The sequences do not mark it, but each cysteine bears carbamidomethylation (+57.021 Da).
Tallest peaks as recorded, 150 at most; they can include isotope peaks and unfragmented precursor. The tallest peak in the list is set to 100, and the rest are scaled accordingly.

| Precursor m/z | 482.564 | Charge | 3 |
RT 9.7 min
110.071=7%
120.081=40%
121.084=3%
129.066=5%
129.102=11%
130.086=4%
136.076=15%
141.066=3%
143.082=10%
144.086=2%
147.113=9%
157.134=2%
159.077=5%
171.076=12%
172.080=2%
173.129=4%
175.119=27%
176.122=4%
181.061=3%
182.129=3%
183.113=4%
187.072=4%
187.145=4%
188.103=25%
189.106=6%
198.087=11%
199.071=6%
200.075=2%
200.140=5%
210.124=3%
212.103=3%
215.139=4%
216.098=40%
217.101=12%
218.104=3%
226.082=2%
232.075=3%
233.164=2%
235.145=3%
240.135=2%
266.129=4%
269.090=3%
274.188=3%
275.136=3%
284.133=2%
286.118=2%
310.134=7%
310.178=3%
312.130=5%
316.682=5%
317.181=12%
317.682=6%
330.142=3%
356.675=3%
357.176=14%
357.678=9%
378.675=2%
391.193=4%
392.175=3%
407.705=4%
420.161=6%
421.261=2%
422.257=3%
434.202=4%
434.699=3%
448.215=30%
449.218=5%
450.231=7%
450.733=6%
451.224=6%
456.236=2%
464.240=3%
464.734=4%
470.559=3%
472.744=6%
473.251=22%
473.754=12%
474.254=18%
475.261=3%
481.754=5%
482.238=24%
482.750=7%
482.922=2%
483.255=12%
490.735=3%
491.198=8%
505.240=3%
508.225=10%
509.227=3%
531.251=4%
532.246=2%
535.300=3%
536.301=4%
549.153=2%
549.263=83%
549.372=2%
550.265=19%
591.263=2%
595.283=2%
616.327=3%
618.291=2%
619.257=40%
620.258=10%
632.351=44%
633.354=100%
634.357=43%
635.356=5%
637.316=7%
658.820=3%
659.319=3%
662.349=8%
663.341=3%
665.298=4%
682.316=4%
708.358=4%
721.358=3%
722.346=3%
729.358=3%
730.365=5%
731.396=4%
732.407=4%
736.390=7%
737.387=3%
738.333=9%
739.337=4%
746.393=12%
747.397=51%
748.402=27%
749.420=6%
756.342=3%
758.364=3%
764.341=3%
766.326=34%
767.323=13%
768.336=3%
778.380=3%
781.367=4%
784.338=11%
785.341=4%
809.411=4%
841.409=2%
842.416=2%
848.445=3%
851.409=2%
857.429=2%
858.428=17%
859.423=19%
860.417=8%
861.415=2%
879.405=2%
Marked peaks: 110.071 [Imm-H], 120.081 [Imm-F], 121.084 [Imm-F isotope], 159.077 [a(2)], 175.119 [y(1)], 176.122 [y(1) isotope], 187.072 [b(2)], 216.098 [a(3)], 217.101 [a(3) isotope], 218.104 [a(3) 2nd isotope], 226.082 [b(3)-H2O], 266.129 [y(5)-H2O++], 275.136 [y(5)++], 310.134 [b(7)-H2O++], 391.193 [y(3)], 420.161 [b(5)-H2O], 448.215 [y(4)], 449.218 [y(4) isotope], 490.735 [b(10)-H2O++], 491.198 [b(6)-H2O], 531.251 [y(5)-H2O], 549.263 [y(5)], 550.265 [y(5) isotope], 619.257 [b(7)-H2O], 620.258 [b(7)-H2O isotope], 658.820 [y(13)++], 659.319 [y(13)++ isotope], 662.349 [y(6)], 756.342 [a(8)], 766.326 [b(8)-H2O], 767.323 [b(8)-H2O isotope], 784.338 [b(8)], 785.341 [b(8) isotope], 809.411 [y(7)], 879.405 [b(9)-H2O]
Top candidate: EGGGHAQFITGTDR
Conf.: very strong, 99%
Modifications: none
Molecular formula: C60H92N20O22
Calculated monoisotopic mass: 1444.6695 Da
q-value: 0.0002
Observed mass: 1444.670 Da
Likely also present: NTNPNFVR (2+, m/z 481.25): 274.188 [y(2)], 330.142 [b(3)], 535.300 [y(4)], 632.351 [y(5)], 746.393 [y(6)]

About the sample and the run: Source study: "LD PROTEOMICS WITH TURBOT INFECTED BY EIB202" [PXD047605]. Biological source: Scophthalmus maximus. The sample: material: liver lipid droplets; time: 48 hours post-injection; treatment: PBS injection (control). Protease for the digest: trypsin. Mass spectrometer Q Exactive HF, fragmentation HCD.